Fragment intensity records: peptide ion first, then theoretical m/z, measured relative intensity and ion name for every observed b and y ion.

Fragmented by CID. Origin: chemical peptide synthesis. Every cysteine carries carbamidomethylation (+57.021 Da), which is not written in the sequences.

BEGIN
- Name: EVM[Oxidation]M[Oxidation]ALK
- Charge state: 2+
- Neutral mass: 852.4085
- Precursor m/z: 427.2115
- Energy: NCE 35
(147.11, 100%) "y1"
(229.12, 9%) "b2"
(260.20, 37%) "y2"
(313.16, 57%) "y5++"
(331.23, 28%) "y3"
(362.69, 6%) "y6++"
(376.15, 3%) "b3"
(478.27, 48%) "y4"
(594.23, 22%) "b5"
(625.30, 32%) "y5"
(707.31, 11%) "b6"
END

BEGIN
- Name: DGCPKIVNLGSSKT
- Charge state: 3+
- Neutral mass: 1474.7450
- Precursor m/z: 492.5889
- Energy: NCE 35
(173.06, 2%) "b2"
(211.62, 1%) "y4++"
(240.13, 2%) "y5++"
(248.16, 2%) "y2"
(279.62, 1%) "b5++"
(296.67, 9%) "y6++"
(333.09, 29%) "b3"
(335.19, 5%) "y3"
(336.16, 4%) "b6++"
(353.69, 9%) "y7++"
(385.70, 6%) "b7++"
(403.22, 3%) "y8++"
(422.22, 20%) "y4"
(430.14, 5%) "b4"
(442.72, 22%) "b8++"
(459.77, 11%) "y9++"
(479.25, 97%) "y5"
(499.26, 15%) "b9++"
(523.81, 3%) "y10++"
(527.77, 18%) "b10++"
(558.23, 5%) "b5"
(571.29, 5%) "b11++"
(572.34, 50%) "y11++"
(592.33, 12%) "y6"
(614.80, 3%) "b12++"
(652.36, 7%) "y12++"
(671.32, 12%) "b6"
(678.85, 100%) "b13++"
(680.87, 2%) "y13++"
(706.37, 10%) "y7"
(770.39, 12%) "b7"
(884.43, 23%) "b8"
(1228.60, 2%) "b12"
END

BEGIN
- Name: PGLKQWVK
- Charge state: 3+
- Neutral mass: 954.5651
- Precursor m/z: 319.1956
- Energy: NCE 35
(147.11, 19%) "y1"
(155.08, 11%) "b2"
(198.63, 7%) "b4++"
(246.18, 8%) "y2"
(262.66, 9%) "b5++"
(268.17, 14%) "b3"
(280.66, 8%) "y4++"
(344.71, 7%) "y5++"
(355.70, 6%) "b6++"
(396.26, 26%) "b4"
(401.25, 16%) "y6++"
(405.24, 11%) "b7++"
(429.76, 100%) "y7++"
(432.26, 24%) "y3"
(524.32, 2%) "b5"
(560.32, 7%) "y4"
END

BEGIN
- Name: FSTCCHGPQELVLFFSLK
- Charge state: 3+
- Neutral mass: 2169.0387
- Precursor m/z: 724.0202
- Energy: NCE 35
(235.11, 7%) "b2"
(260.20, 4%) "y2"
(321.19, 1%) "y5++"
(336.16, 2%) "b3"
(347.23, 13%) "y3"
(377.73, 2%) "y6++"
(397.14, 4%) "b6++"
(425.65, 2%) "b7++"
(427.26, 4%) "y7++"
(474.18, 2%) "b8++"
(483.80, 6%) "y8++"
(494.30, 23%) "y4"
(496.19, 6%) "b4"
(538.21, 14%) "b9++"
(548.33, 5%) "y9++"
(602.73, 34%) "b10++"
(612.36, 9%) "y10++"
(641.37, 87%) "y5"
(656.22, 9%) "b5"
(659.27, 71%) "b11++"
(660.88, 17%) "y11++"
(689.39, 13%) "y12++"
(708.81, 66%) "b12++"
(754.45, 100%) "y6"
(757.92, 12%) "y13++"
(765.35, 24%) "b13++"
(793.28, 12%) "b6"
(837.94, 16%) "y14++"
(838.88, 11%) "b14++"
(850.30, 9%) "b7"
(853.52, 63%) "y7"
(912.42, 13%) "b15++"
(917.95, 28%) "y15++"
(947.35, 12%) "b8"
(955.93, 26%) "b16++"
(966.60, 17%) "y8"
(968.48, 79%) "y16++"
(1012.47, 30%) "b17++"
(1075.41, 4%) "b9"
(1095.64, 13%) "y9"
(1204.45, 6%) "b10"
(1223.70, 1%) "y10"
(1317.54, 2%) "b11"
(1320.76, 1%) "y11"
END

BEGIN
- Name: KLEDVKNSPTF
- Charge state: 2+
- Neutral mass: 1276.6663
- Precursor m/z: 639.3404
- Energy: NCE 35
(242.19, 11%) "b2"
(267.13, 10%) "y2"
(357.21, 3%) "b6++"
(364.19, 43%) "y3"
(371.23, 16%) "b3"
(451.22, 17%) "y4"
(457.75, 7%) "b8++"
(486.26, 66%) "b4"
(506.28, 10%) "b9++"
(518.75, 1%) "y9++"
(556.80, 31%) "b10++"
(565.26, 36%) "y5"
(575.29, 14%) "y10++"
(585.32, 49%) "b5"
(693.36, 56%) "y6"
(713.42, 17%) "b6"
(792.43, 100%) "y7"
(827.46, 7%) "b7"
(907.45, 44%) "y8"
(914.49, 59%) "b8"
(1011.55, 3%) "b9"
(1036.49, 73%) "y9"
(1112.59, 3%) "b10"
(1149.58, 64%) "y10"
END

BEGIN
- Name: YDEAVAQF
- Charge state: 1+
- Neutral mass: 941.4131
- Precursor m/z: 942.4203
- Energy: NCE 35
(279.10, 2%) "b2"
(294.14, 3%) "y2"
(365.18, 4%) "y3"
(408.14, 4%) "b3"
(464.25, 6%) "y4"
(479.18, 14%) "b4"
(535.29, 4%) "y5"
(578.25, 52%) "b5"
(649.28, 44%) "b6"
(664.33, 5%) "y6"
(777.34, 100%) "b7"
END

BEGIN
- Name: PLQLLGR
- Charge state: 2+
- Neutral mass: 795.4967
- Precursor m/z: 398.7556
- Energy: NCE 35
(175.12, 1%) "y1"
(211.14, 26%) "b2"
(232.14, 12%) "y2"
(293.69, 2%) "y5++"
(339.20, 25%) "b3"
(345.22, 16%) "y3"
(350.23, 2%) "y6++"
(452.29, 8%) "b4"
(458.31, 37%) "y4"
(565.37, 5%) "b5"
(586.37, 100%) "y5"
(699.45, 14%) "y6"
END

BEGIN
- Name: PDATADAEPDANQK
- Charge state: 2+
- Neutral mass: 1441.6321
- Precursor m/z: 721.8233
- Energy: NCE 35
(213.09, 4%) "b2"
(275.17, 1%) "y2"
(284.12, 9%) "b3"
(385.17, 8%) "b4"
(389.21, 5%) "y3"
(456.21, 7%) "b5"
(460.25, 21%) "y4"
(571.24, 35%) "b6"
(575.28, 2%) "y5"
(615.78, 3%) "y12++"
(642.27, 10%) "b7"
(672.33, 100%) "y6"
(673.30, 29%) "y13++"
(771.32, 44%) "b8"
(801.37, 27%) "y7"
(868.37, 1%) "b9"
(872.41, 47%) "y8"
(983.40, 13%) "b10"
(987.44, 49%) "y9"
(1054.43, 5%) "b11"
(1058.47, 31%) "y10"
(1159.52, 13%) "y11"
(1168.48, 2%) "b12"
(1230.56, 10%) "y12"
(1296.53, 3%) "b13"
(1345.59, 3%) "y13"
END